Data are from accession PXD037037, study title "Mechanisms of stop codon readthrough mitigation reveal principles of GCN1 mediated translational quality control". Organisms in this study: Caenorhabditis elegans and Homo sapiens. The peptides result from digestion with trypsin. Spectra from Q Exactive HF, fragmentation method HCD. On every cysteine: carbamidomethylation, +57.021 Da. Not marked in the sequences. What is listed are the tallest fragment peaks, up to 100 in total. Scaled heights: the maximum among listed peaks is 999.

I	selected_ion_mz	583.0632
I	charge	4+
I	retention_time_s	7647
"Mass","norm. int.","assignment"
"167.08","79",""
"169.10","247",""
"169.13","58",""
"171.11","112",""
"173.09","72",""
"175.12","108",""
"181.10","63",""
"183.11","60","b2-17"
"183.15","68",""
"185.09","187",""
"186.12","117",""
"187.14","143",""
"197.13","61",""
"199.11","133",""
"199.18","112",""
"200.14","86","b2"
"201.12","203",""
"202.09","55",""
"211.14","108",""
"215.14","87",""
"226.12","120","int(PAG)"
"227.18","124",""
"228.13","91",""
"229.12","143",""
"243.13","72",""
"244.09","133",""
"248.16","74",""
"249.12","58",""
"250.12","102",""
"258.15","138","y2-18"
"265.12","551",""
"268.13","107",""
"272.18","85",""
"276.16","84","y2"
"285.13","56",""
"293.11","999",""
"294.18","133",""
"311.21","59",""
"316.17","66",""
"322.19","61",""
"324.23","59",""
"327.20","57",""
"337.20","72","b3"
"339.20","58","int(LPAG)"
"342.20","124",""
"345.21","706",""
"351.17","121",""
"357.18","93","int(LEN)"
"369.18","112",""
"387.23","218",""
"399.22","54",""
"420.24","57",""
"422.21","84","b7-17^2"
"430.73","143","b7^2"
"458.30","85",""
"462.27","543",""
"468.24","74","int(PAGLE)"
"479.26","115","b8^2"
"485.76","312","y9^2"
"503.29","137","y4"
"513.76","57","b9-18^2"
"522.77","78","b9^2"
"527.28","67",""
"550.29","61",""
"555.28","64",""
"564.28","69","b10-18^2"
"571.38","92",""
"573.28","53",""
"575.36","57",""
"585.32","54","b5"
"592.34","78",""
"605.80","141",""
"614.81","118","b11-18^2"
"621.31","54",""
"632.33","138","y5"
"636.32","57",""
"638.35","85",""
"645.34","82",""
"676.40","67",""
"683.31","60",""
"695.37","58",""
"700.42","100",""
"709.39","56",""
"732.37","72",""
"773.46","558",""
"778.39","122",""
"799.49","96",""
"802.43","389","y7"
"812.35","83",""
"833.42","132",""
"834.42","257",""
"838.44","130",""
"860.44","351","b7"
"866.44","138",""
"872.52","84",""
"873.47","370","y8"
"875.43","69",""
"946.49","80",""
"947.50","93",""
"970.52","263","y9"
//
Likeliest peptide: KAHFTFQPSTTLPAGLENLEK
Conf.: 0.99
Modifications: none; Chemical formula: C106H165N27O32; Precursor mass error: +5.3 ppm; Intensity explained: 25%; Bond coverage: 12 of 20; Taxon: Caenorhabditis elegans; Precursor neutral mass: 2328.224 Da; Cleavage: one end was not made by the enzyme